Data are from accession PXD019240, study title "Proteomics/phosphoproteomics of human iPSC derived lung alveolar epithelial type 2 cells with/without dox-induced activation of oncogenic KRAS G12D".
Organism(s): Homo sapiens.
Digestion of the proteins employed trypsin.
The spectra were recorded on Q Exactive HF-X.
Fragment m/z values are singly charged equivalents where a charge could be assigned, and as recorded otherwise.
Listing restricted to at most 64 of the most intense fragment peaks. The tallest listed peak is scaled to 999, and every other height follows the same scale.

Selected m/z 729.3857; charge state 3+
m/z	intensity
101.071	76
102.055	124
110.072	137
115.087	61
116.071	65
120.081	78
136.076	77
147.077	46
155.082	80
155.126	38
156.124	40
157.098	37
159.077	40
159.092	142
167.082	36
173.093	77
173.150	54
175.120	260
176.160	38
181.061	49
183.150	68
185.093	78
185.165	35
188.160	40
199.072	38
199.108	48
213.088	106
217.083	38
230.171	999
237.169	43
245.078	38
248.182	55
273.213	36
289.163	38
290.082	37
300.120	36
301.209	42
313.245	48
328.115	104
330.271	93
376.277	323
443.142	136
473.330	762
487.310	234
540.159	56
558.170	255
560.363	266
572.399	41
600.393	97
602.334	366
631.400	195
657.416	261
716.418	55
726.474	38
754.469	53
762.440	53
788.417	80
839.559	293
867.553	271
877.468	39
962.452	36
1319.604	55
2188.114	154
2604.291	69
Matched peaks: 102.055 -> immonium E; 230.171 -> tag ion; 237.169 -> y2^2; 328.115 -> PDD internal; 330.271 -> a1; 376.277 -> y1; 443.142 -> PDDD internal; 473.330 -> y2; 487.310 -> b2; 558.170 -> PDDDD internal; 560.363 -> y3; 572.399 -> a3; 600.393 -> b3; 631.400 -> y4; 657.416 -> b4; 726.474 -> a5; 754.469 -> b5; 762.440 -> y5; 839.559 -> a6; 867.553 -> b6; 877.468 -> y6; 1319.604 -> y10
Best hit: K(+229.16)ELGPLPDDDDMASPK(+229.16) - 99%
Modified residues: a TMT 6/10/11-plex tag on K1 and a TMT 6/10/11-plex tag on K16
Chemical formula: C89[13C]8H158N20[15N]2O32S
Calculated mass: 2185.1342 Da
Mass error: +0.5 ppm
Cleavages seen: 11 of 15
Species: Homo sapiens
Measured neutral mass: 2185.135 Da
Order not shown by the fragments: K1-E2, P7-D10